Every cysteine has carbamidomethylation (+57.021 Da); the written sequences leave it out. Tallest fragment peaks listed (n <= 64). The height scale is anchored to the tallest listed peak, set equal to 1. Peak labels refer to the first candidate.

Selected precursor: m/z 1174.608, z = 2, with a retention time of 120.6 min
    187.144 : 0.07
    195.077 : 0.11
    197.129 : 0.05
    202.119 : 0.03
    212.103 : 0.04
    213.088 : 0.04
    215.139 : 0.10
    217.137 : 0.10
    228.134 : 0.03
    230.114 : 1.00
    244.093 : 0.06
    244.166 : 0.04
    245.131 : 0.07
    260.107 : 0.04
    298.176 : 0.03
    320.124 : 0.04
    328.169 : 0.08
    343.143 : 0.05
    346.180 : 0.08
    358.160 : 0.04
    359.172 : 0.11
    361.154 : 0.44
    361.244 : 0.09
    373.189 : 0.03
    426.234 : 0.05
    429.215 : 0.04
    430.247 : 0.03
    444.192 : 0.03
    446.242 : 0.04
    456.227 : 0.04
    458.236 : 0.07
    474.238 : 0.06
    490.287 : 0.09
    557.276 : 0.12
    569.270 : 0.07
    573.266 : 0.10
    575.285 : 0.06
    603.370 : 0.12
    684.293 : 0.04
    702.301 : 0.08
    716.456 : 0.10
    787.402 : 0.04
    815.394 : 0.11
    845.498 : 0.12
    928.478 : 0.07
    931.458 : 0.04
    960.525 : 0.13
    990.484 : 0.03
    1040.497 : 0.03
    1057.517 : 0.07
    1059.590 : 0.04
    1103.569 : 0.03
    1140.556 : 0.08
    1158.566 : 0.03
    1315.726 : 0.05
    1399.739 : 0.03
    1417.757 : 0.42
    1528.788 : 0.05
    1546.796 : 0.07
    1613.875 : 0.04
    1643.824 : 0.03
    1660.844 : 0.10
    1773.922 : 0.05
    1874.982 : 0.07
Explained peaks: 230.114 [b2]; 361.154 [b3]; 1417.757 [y12]; 960.525 [y8]; 603.370 [y5]; 845.498 [y7]; 557.276 [b5-H2O]; 359.172 [internal PFN]; 716.456 [y6]; 1660.844 [y14]; 215.139 [internal IT]; 573.266 [internal PFNVD]; 217.137 [internal MI-CO]; 490.287 [y4]; 361.244 [y3]; 328.169 [internal MIT-H2O]; 346.180 [internal MIT]; 1874.982 [y16]; 245.131 [internal MI]; 187.144 [internal IT-CO]; 1546.796 [y13]; 474.238 [b4]; 244.093 [internal NE]; 575.285 [b5]; 197.129 [internal IT-H2O]; 343.143 [b3-H2O]; 1773.922 [y15]; 1528.788 [y13-H2O]; 212.103 [b2-H2O]; 931.458 [b8]; 446.242 [a4]; 456.227 [b4-H2O]; 260.107 [internal QM]; 1059.590 [y9]; 213.088 [b2-NH3]; 358.160 [internal DEL]; 228.134 [internal LN]; 1399.739 [y12-H2O]; 202.119 [a2]; 1643.824 [y14-NH3]; 373.189 [internal QMI]
Ranking:
1. TQMITLNEPFNVDELLETIK [99%]
Mods: none
Theoretical neutral mass: 2347.1981 Da
Backbone bonds with an ion: 14 of 19
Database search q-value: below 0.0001
Residues whose order the peaks leave open: T1-Q2, P9-N11, T18-K20

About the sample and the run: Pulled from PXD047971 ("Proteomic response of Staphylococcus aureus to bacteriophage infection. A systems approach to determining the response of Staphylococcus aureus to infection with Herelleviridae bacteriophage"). The sample analysed here came from Staphylococcus aureus. Conditions of this sample: strain: SA191REV (sequence type 239); material: cells; medium: LB. Digestion: trypsin. Instrument for these spectra: Q Exactive HF.